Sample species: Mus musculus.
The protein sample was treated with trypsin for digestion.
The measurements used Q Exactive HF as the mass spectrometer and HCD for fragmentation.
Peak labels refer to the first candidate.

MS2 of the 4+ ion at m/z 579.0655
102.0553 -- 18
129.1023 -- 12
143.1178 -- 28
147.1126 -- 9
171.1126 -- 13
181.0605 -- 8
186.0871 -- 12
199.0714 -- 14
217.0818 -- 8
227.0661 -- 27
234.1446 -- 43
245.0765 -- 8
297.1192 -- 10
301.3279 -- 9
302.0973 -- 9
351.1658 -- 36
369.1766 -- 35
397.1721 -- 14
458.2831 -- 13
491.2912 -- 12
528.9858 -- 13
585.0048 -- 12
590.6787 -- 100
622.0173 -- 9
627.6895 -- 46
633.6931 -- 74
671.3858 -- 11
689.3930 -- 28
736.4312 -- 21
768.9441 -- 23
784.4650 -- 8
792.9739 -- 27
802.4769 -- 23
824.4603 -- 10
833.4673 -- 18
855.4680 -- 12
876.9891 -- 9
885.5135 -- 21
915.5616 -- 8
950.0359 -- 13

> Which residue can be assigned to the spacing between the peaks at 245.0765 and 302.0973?
A difference of 57.0208 is observed; it matches glycine (G), residue mass 57.0215.

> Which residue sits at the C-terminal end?
That is lysine (K).

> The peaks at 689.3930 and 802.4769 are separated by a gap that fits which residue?
Gap of 113.0839 observed, consistent with residue mass 113.0841 for leucine or isoleucine (L/I).

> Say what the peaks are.
147.1126 [y1 +K], 234.1446 [y2 +S], 689.3930 [y6], 802.4769 [y7 +I], 915.5616 [y8 +L], 458.2831 [y8++], 736.4312 [y13++], 491.2912 [y13+++], 792.9739 [y14++ +I], 528.9858 [y14+++], 885.5135 [y16++ +GQ], 590.6787 [y16+++], 950.0359 [y17++ +E], 633.6931 [y17+++], 671.3858 [y18+++ +L], 245.0765 [b2 +ED], 302.0973 [b3 +G], 129.1023 [y1-H2O], 784.4650 [y7-H2O], 227.0661 [b2-H2O], 397.1721 [b4-H2O], 102.0553 [a1], 217.0818 [a2], 143.1178 [GL-CO internal], 171.1126 [GL internal], 186.0871 [GQ internal]

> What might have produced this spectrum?
EDGLEGQISRLAELIGRLESK
Reliability: 99%

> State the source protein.
N-terminal EF-hand calcium-binding protein 2 (Necab2, Q91ZP9), residues 248 to 268.

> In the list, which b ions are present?
b2 and b3.

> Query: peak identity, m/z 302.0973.
The identity of the m/z 302.0973 peak is b3: the first 3 residues (EDG), charge 1+.